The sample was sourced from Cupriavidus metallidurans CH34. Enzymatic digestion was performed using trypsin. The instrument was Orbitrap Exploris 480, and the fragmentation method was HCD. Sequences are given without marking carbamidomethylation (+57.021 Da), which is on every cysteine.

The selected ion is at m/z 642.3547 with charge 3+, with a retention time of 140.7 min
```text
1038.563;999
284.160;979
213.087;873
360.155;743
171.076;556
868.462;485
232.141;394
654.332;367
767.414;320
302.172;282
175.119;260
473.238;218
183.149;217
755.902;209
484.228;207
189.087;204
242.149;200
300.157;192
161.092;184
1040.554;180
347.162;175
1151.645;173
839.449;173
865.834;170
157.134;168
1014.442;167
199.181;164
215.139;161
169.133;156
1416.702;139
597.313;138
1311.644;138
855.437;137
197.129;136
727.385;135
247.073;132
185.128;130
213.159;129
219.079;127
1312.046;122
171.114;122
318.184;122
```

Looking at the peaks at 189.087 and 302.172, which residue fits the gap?
The step is 113.085; leucine or isoleucine (L/I) has residue mass 113.084 and matches it.

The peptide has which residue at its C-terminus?
R (arginine).

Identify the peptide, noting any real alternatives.
- STILPDFIGLTIAVHN[+0.9840]GR - 99%

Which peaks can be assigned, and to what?
157.134 is int(IA-CO), 161.092 is a2, 171.076 is b2-H2O, 171.114 is int(IG), 175.119 is y1, 185.128 is int(IA), 189.087 is b2, 197.129 is int(TI-H2O), 213.087 is int(PD), 215.139 is int(TI), 232.141 is y2, 284.160 is b3-H2O, 302.172 is b3, 347.162 is y3, 360.155 is int(PDF), 473.238 is int(LPDF), 484.228 is y4, 654.332 is y6, 755.902 is y14++, 767.414 is y7, 868.462 is y8, 1038.563 is y10, 1151.645 is y11

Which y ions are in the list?
y1, y2, y3, y4, y6, y7, y8, y10, y11 and y14.

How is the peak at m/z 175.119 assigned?
The signal at m/z 175.119 is annotated y1: the last residue (R), charge 1+.

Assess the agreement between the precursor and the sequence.
The m/z calculates to 642.3545, so the error is +0.2 ppm.

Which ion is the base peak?
The annotation at m/z 1038.563 is y10, which stands for the last 10 residues (GLTIAVHNGR), charge 1+.